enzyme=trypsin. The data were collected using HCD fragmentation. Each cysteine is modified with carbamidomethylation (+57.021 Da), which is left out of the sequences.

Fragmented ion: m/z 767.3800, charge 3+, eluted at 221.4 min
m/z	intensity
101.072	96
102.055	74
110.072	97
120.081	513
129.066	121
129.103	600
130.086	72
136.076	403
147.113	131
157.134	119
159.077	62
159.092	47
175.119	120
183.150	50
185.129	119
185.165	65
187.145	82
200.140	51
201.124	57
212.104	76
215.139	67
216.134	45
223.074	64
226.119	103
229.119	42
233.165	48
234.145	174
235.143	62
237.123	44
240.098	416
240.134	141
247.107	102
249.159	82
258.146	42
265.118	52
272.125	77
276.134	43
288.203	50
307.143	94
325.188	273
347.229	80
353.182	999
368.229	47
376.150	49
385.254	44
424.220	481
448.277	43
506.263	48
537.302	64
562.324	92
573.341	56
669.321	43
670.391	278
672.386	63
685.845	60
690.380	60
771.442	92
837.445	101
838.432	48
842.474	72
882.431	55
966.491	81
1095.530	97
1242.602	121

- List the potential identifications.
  {"[Gln->pyro-Glu]-QQLALYTEKFEEFQNTLSK": "probable, 90%"}

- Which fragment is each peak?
  immonium Q	101.072
immonium E	102.055
immonium F	120.081
y1-H2O	129.103
y1-NH3	130.086
immonium Y	136.076
y1	147.113
internal LA-CO	157.134
internal LA	185.129
internal TL-CO	187.145
internal LS	201.124
a2	212.104
internal TL	215.139
y2-H2O	216.134
b2-NH3	223.074
y2	234.145
internal YT-CO	237.123
b2	240.098
internal EK-H2O	240.134
internal YT-H2O	247.107
internal EK	258.146
internal YT	265.118
internal FQ	276.134
a3	325.188
y3	347.229
b3	353.182
b4	424.220
y4	448.277
internal TEKF	506.263
b5	537.302
y5	562.324
y6	690.380
y7	837.445
y14++	882.431
y8	966.491
y9	1095.530
y10	1242.602

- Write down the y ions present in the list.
  y1, y2, y3, y4, y5, y6, y7, y8, y9, y10 and y14.

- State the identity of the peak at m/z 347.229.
  The peak at m/z 347.229 is assigned to y3, which represents the last 3 residues (LSK), charge 1+.

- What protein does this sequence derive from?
  Alpha-taxilin (TXLNA, P40222), residues 385 to 403.